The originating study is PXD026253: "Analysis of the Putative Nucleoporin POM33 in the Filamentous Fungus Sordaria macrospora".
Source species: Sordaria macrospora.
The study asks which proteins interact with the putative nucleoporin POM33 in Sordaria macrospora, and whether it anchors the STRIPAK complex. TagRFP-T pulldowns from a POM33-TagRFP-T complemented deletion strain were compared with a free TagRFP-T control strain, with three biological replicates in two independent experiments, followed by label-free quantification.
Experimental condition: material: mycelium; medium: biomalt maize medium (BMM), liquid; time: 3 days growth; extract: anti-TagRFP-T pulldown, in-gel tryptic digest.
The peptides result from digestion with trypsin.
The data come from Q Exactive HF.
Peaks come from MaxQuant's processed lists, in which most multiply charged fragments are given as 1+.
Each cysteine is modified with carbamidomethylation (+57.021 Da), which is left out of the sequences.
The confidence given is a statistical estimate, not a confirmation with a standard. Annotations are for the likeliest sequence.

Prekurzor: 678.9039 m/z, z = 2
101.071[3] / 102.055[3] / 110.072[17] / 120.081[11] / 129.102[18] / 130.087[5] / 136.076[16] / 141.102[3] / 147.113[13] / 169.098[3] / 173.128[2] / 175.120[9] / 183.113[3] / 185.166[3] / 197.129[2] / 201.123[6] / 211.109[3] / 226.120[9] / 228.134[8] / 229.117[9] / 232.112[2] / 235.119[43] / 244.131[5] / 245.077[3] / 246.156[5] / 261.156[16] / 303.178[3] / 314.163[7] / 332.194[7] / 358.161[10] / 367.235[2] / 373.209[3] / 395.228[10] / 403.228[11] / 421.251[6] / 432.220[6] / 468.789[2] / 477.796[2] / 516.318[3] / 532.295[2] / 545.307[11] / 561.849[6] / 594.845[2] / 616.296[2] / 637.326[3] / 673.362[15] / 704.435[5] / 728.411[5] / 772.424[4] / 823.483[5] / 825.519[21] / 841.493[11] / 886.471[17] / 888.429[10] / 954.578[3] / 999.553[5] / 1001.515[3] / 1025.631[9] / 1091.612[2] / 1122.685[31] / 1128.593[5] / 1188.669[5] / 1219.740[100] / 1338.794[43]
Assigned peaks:
110.072 → imm(H)
129.102 → y1-H2O
130.087 → y1-NH3
147.113 → y1
173.128 → internal-SI-CO
183.113 → internal-SI-H2O
197.129 → internal-PV
201.123 → internal-SI
235.119 → b2
244.131 → y2-NH3
261.156 → y2
314.163 → b3-H2O
332.194 → y3
395.228 → internal-PPSI
403.228 → y4
421.251 → b8++
468.789 → b9-H2O++
477.796 → b9++
516.318 → y5
532.295 → b5
561.849 → y11++
728.411 → b7
823.483 → b8-H2O
825.519 → y8
841.493 → b8
954.578 → b9
1122.685 → y11
1219.740 → y12
Proposed peptide: HPPSIPVLIAANK
Match probability: 99%
PTMs: none | Chemical formula: C63H105N17O16 | Theoretical neutral mass: 1355.7925 Da | Intensity explained: 59% | From protein: Signal recognition particle receptor subunit beta (SMACR_09603, A0A8S8ZKY3) | Residues: 246-258 | Organism: Sordaria macrospora | Measured neutral mass: 1355.793 Da | Order not shown by the fragments: P3-I5, P6-V7